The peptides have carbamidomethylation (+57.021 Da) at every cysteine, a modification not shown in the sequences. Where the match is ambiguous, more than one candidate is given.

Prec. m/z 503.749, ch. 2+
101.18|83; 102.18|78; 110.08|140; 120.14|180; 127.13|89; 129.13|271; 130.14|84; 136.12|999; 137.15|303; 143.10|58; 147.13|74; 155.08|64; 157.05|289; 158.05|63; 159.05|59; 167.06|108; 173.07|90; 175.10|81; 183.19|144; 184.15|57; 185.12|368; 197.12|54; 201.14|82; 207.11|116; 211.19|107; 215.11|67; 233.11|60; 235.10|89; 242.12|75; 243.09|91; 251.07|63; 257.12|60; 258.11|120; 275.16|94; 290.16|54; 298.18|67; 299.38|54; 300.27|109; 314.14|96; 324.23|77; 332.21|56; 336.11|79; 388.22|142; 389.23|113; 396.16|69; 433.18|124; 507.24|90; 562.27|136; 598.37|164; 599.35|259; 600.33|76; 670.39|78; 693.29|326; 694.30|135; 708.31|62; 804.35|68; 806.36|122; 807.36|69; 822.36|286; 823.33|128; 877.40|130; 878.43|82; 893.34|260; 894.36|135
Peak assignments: 332.21 = y2; 433.18 = y3; 562.27 = y4; 693.29 = y5; 893.34 = y7; 314.14 = b3; 157.05 = a2; 167.06 = b2-H2O or y1-H2O; 185.12 = y1 or b2; 822.36 = y6 or b7; 120.14 = Imm-F; 694.30 = y5 iso1; 894.36 = y7 iso1
Sequence: LAEMETFR[+10.0083]
Confidence: confident
Mods: a heavy SILAC label on R8
Elemental formula: C37[13C]6H69N7[15N]4O14S
Explained intensity: 30%
Cleavages seen: 5 of 7
Protein's organism: Homo sapiens
Neutral mass: 1005.483 Da
Stretches of unproven order: A2-E3, F7-R8

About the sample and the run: The sample under study is from Homo sapiens. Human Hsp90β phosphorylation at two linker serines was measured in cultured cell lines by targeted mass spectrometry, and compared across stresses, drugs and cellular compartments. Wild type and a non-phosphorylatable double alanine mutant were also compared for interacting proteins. The instrument used was Orbitrap Fusion. MS2 resolution: low (0.5 m/z tolerance).